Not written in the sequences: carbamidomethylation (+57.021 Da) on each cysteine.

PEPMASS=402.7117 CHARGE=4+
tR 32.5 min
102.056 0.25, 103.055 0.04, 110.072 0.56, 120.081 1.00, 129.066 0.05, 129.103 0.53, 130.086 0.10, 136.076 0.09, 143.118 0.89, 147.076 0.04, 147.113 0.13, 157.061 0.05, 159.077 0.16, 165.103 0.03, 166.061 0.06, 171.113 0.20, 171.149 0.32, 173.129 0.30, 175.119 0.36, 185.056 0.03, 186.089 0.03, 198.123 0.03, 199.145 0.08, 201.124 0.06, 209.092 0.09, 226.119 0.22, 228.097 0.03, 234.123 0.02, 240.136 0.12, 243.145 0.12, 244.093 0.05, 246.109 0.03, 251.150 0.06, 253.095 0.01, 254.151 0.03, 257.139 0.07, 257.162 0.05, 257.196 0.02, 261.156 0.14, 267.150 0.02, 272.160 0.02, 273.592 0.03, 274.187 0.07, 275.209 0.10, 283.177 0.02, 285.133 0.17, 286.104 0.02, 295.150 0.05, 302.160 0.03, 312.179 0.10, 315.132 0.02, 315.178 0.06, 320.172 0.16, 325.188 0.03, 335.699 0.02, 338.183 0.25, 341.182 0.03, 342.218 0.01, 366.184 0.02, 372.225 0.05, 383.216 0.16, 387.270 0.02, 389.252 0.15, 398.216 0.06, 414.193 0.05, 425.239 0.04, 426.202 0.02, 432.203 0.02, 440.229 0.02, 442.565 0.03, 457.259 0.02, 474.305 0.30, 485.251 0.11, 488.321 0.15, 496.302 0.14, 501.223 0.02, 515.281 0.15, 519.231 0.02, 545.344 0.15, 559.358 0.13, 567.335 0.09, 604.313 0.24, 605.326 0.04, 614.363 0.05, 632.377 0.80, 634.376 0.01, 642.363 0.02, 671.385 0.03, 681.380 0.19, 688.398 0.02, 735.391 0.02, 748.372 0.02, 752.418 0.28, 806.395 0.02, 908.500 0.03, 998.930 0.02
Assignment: SIHFFSSNEAVNKK
Est. probability: 99%
Chemical formula: C72H110N20O22 | Mass error: +4.6 ppm | Share of listed intensity explained: 37% | Bond coverage: 9 of 13 | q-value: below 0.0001 | Measured neutral mass: 1606.818 Da
Assignments:
  147.113 y1
  275.209 y2
  389.252 y3
  488.321 y4
  559.358 y5
  688.398 y6
  201.124 b2
  338.183 b3
  485.251 b4
  129.103 y1-H2O
  130.086 y1-NH3
  257.196 y2-H2O
  372.225 y3-NH3
  335.699 y6-H2O^2+
  320.172 b3-H2O
  234.123 b4-H2O^2+
  173.129 a2
  457.259 a4
  315.132 int NEA
  432.203 int HFF
  102.056 imm. E
  110.072 imm. H
  120.081 imm. F
Probable co-eluting peptide: VVTGVANALAHR (3+), giving y1 175.119, b2 199.145, y2 312.179, y3 383.216, y4 496.302, y5 567.335, y6 681.380, y7 752.418

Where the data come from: Experimental condition: material: cell pellet. Protease for the digest: trypsin. MS/MS acquired on Q Exactive.